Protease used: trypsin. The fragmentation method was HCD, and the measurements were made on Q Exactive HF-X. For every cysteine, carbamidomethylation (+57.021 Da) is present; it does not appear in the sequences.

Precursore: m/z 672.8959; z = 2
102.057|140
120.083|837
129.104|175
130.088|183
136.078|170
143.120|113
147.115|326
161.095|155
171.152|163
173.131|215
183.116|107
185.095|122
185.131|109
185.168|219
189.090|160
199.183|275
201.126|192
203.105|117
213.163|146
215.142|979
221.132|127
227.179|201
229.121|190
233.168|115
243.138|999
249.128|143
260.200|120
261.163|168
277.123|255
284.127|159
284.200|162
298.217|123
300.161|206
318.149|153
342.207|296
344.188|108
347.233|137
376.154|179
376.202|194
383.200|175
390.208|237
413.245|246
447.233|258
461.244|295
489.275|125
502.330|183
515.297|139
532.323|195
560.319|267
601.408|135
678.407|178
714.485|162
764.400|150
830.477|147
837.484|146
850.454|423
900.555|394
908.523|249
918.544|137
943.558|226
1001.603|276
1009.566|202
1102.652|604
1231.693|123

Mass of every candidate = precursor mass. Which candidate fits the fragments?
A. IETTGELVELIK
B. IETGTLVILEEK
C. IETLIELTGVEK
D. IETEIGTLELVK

Answer: A (IETTGELVELIK).

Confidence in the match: 0.99
Peak identities: immonium E 102.057; y(1)-H2O 129.104; y(1)-NH3 130.088; y(1) 147.115; a(2) 215.142; b(2) 243.138; y(2) 260.200; internal GEL 300.161; internal ELV 342.207; b(3) 344.188; y(4) 502.330; y(6) 714.485; y(8) 900.555; y(9) 1001.603; y(10) 1102.652; y(11) 1231.693